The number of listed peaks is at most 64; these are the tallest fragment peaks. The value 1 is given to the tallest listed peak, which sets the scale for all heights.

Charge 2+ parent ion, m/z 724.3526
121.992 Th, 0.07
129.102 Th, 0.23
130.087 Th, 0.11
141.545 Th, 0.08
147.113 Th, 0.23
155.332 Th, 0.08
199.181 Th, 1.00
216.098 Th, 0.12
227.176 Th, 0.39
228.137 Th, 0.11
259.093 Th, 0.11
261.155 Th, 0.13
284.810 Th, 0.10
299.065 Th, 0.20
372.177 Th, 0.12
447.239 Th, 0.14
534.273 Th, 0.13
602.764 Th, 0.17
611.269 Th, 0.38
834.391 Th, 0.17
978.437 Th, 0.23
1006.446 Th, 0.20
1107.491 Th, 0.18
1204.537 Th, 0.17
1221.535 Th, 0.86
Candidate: LLNTGDHYSWNK - 99%
Chemical formula: C65H94N18O20; Precursor error: +1.0 ppm; Share of listed intensity explained: 80%; Bond coverage: 8 of 11; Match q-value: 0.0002; Protein: Oxysterol-binding protein (LOC113493943, A0A7E5VHI8); Position in protein: 1962-1973; Taxon: Trichoplusia ni; Measured neutral mass: 1446.691 Da; Stretches of unproven order: G5-D6, H7-Y8
Ion assignments: 129.102 y1-H2O, 130.087 y1-NH3, 147.113 y1, 199.181 a2, 216.098 internal NT, 227.176 b2, 228.137 internal LN, 261.155 y2, 447.239 y3, 534.273 y4, 602.764 y10-NH3²⁺, 611.269 y10²⁺, 834.391 y6, 1006.446 y8, 1107.491 y9, 1221.535 y10

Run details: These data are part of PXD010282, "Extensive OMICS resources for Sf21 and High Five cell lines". Organisms in this study: Spodoptera frugiperda and Trichoplusia ni. Sample details: strain: High Five; material: cells; extract: tryptic peptides, high pH reversed-phase prefractionated; method: MaxQuant Andromeda peak list, HCD FTMS. Peptides were generated by digestion with trypsin. The peak lists were processed by MaxQuant, which moves fragments of known charge to their 1+ m/z.